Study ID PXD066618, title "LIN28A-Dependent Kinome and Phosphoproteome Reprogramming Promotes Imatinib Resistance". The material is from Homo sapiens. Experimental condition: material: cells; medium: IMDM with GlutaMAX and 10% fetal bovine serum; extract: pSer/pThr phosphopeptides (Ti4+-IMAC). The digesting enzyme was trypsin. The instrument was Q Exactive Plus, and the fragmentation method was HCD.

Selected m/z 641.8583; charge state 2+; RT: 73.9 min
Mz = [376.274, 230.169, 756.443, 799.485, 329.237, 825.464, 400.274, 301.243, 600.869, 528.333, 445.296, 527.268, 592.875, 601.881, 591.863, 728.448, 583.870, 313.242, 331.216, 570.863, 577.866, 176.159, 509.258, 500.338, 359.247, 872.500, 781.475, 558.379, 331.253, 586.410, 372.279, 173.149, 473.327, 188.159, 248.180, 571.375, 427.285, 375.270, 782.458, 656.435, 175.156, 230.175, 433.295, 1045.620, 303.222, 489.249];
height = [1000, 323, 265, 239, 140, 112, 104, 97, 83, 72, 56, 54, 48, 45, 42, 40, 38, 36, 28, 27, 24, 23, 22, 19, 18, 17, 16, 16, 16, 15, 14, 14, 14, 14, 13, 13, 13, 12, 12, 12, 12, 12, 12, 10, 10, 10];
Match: (+229.16)-VAQDLC(+47.98)K(+229.16) [fairly high]
Formula: C48[13C]8H97N11[15N]2O18S; Theoretical neutral mass: 1281.7004 Da; Cleavages seen: 5 of 6; Observed mass: 1281.702 Da; Order not shown by the fragments: D4-L5
Marked peaks: 230.169 (intact tag); 301.243 (a_1); 329.237 (b_1); 359.247 (y_1-NH3); 372.279 (a_2); 376.274 (y_1); 400.274 (b_2); 500.338 (a_3); 509.258 (y_2-H2O); 527.268 (y_2); 528.333 (b_3); 728.448 (a_5); 756.443 (b_5)